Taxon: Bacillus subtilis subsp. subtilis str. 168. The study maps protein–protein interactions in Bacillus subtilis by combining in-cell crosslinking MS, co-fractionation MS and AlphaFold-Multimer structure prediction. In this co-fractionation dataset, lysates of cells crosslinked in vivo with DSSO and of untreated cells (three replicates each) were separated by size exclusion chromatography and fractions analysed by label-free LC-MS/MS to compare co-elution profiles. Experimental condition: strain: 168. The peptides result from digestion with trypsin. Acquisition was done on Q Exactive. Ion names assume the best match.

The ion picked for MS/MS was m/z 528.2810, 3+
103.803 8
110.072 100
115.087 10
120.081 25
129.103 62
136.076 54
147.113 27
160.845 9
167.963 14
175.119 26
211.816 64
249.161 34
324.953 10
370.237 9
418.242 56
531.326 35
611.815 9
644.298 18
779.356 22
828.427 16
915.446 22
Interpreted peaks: 175.119 (y1+) | 418.242 (y4+) | 531.326 (y5+) | 644.298 (b5+) | 828.427 (b7+) | 915.446 (b8+) | 611.815 (b11++) | 110.072 (Imm-H)
Candidates, best first: {"RTQEEIASHIGVSR": "very strong"}
Bond coverage: 7 of 13; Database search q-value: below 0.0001; Protein: HTH-type transcriptional regulator Xre (xre, P23789); Protein positions: 13-26; Species: Bacillus subtilis; Order taken from the database: R1-E5, I6-A7, V12-S13